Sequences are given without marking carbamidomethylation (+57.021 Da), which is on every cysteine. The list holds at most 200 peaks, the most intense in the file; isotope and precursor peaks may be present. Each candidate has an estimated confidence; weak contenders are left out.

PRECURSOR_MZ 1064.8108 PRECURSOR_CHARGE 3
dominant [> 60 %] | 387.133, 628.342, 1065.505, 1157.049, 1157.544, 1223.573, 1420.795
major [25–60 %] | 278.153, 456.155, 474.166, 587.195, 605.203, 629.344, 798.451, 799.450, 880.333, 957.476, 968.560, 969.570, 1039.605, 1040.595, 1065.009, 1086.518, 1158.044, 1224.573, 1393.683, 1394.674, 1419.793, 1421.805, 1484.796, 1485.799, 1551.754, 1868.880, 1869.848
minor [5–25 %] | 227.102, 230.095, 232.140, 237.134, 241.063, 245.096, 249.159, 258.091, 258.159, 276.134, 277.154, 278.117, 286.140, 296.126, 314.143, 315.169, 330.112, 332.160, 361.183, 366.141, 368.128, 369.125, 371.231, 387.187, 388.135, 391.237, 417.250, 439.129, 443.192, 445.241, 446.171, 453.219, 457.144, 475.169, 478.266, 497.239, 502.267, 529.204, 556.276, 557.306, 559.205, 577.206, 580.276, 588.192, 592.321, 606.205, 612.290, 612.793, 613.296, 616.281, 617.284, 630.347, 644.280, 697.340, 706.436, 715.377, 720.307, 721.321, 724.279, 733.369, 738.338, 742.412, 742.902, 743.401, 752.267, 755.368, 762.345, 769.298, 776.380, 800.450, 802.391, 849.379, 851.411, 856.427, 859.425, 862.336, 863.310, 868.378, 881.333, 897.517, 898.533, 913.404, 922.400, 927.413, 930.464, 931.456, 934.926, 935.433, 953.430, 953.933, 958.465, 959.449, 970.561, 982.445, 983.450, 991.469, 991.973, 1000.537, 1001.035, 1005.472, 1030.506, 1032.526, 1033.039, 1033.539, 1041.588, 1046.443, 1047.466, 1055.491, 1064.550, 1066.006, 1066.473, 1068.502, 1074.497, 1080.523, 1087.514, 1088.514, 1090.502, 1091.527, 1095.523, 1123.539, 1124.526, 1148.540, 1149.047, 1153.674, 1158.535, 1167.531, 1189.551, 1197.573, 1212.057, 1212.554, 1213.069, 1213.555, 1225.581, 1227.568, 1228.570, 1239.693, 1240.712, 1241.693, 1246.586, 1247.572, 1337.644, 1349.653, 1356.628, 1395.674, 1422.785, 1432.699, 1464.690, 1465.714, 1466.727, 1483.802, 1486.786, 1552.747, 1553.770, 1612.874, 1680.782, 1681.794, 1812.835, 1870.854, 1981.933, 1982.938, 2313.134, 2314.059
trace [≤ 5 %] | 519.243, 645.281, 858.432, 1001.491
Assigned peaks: 278.153 -> y2, 391.237 -> y3, 478.266 -> y4, 592.321 -> y5, 755.368 -> y6, 856.427 -> y7, 957.476 -> y8, 1086.518 -> y9, 1223.573 -> y10, 612.290 -> y10^2+, 1393.683 -> y12, 697.340 -> y12^2+, 1464.690 -> y13, 1551.754 -> y14, 776.380 -> y14^2+, 1680.782 -> y15, 1868.880 -> y17, 934.926 -> y17^2+, 1981.933 -> y18, 991.469 -> y18^2+, 2313.134 -> y21, 1157.049 -> y21^2+, 258.091 -> b2, 387.133 -> b3, 474.166 -> b4, 605.203 -> b5, 752.267 -> b6, 880.333 -> b7, 738.338 -> y6-NH3, 1068.502 -> y9-H2O, 1148.540 -> y21-NH3^2+, 1212.057 -> y22-H2O^2+, 1212.554 -> y22-NH3^2+, 369.125 -> b3-H2O, 456.155 -> b4-H2O, 587.195 -> b5-H2O, 862.336 -> b7-H2O, 863.310 -> b7-NH3, 230.095 -> a2, 446.171 -> a4, 724.279 -> a6, 315.169 -> internal-NSI, 332.160 -> internal-PSF, 445.241 -> internal-PSFL, 502.267 -> internal-PSFLG, 388.135 -> b3 13C, 475.169 -> b4 13C, 606.205 -> b5 13C, 612.793 -> y10^2+ 13C, 881.333 -> b7 13C, 935.433 -> y17^2+ 13C, 991.973 -> y18^2+ 13C, 1087.514 -> y9 13C, 1088.514 -> y9 13C2, 1149.047 -> y21-NH3^2+ 13C, 1157.544 -> y21^2+ 13C, 1158.044 -> y21^2+ 13C2, 1224.573 -> y10 13C, 1225.581 -> y10 13C2, 1552.747 -> y14 13C, 1681.794 -> y15 13C, 1982.938 -> y18 13C
Best candidate: CPESMFQPSFLGMESAGIHETTYNSIMK
Match probability: 0.98
PTMs: only the fixed ones
Chemical formula: C138H210N34O45S4
Calculated mass: 3191.4072 Da
Matched intensity: 39%
Bonds covered: 21 of 27
From protein: Actin (DPMN_146333, A0A9D4F5N1)
Taxon: Dreissena polymorpha
Neutral mass: 3191.411 Da
Residues the ladder does not order: C1-P2, P8-F10, G12-M13, G17-I18, M27-K28

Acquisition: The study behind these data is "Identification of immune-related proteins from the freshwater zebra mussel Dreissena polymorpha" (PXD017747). organism=Dreissena polymorpha. Digested with trypsin. Spectrometer: Q Exactive HF.